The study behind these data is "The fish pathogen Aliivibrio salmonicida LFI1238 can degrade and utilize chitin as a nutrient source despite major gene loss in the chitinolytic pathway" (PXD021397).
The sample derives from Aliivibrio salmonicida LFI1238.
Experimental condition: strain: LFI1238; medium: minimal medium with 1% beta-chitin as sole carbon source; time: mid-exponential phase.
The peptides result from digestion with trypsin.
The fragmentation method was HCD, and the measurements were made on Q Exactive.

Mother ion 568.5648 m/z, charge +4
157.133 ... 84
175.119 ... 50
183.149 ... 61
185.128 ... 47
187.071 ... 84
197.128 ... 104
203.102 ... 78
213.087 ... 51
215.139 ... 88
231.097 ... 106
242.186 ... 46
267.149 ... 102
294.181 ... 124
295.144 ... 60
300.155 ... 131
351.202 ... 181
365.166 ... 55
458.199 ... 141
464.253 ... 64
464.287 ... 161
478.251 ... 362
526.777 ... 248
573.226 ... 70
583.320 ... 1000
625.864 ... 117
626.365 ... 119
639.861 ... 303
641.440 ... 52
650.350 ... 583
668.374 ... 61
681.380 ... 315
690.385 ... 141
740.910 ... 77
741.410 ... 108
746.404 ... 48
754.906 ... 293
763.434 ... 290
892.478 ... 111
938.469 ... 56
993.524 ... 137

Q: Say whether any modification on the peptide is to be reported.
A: No, none.

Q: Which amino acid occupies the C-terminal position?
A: The residue is lysine (K).

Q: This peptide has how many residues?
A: 20 residues.

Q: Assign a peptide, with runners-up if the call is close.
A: GREDDRLLPIITELGELGFK
Match confidence: very high

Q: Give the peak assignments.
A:
187.071  int. GE
197.128  int. IT-H2O
203.102  int. TE-CO
213.087  int. TE-H2O
215.139  int. IT
231.097  int. TE
294.181  y2+
300.155  int. ELG
351.202  y3+
365.166  b6++
458.199  b4+
464.287  y4+
478.251  b8++
526.777  b9++
573.226  b5+
583.320  b10++
639.861  b11++
650.350  y6+
681.380  b12-H2O++
690.385  b12++
746.404  y7-NH3+
754.906  b13++
763.434  y7+
892.478  y8+
938.469  b8-NH3+
993.524  y9+

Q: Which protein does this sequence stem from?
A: 23S rRNA (guanosine-2'-O-)-methyltransferase RlmB (rlmB, B6EMP7), residues 31 to 50.

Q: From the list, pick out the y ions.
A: y2, y3, y4, y6, y7, y8 and y9.

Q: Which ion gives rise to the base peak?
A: m/z 583.320 corresponds to b10++, i.e. the first 10 residues (GREDDRLLPI), charge 2+.

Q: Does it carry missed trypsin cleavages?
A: No cut occurred after R2 and R6, so the count is 2.